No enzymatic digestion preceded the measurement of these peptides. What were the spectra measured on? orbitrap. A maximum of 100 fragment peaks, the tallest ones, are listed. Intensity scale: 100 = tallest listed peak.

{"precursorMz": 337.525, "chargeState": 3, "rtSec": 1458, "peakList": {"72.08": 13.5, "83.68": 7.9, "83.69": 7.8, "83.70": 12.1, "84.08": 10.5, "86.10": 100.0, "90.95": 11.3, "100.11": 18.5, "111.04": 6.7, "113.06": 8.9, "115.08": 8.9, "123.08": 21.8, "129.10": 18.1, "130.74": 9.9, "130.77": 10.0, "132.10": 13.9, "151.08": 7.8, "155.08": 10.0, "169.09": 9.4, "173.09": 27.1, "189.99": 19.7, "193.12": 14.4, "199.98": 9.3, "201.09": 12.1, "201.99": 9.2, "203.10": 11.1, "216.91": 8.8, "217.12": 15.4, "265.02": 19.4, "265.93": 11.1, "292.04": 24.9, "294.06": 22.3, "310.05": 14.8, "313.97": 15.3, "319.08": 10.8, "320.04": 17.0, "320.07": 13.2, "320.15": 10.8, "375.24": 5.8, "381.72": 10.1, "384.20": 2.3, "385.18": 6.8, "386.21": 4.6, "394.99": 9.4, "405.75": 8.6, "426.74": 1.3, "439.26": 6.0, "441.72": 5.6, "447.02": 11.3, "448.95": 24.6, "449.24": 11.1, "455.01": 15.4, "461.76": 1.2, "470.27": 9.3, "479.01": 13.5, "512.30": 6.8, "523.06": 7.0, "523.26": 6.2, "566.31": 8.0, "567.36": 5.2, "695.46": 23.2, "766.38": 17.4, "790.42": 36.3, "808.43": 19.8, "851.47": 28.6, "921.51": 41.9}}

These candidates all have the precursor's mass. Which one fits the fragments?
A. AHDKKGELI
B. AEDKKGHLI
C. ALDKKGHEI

B
The b and y ion matches total 3 for A, 8 for B and 2 for C.

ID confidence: 99%
Fragment assignments: 84.08 = K-NH3 immonium, 86.10 = L/I immonium, 132.10 = y1, 173.09 = a2, 201.09 = b2, 405.75 = y7^2, 439.26 = y4, 470.27 = y8^2, 567.36 = y5, 695.46 = y6, 766.38 = b7, 921.51 = y8-H2O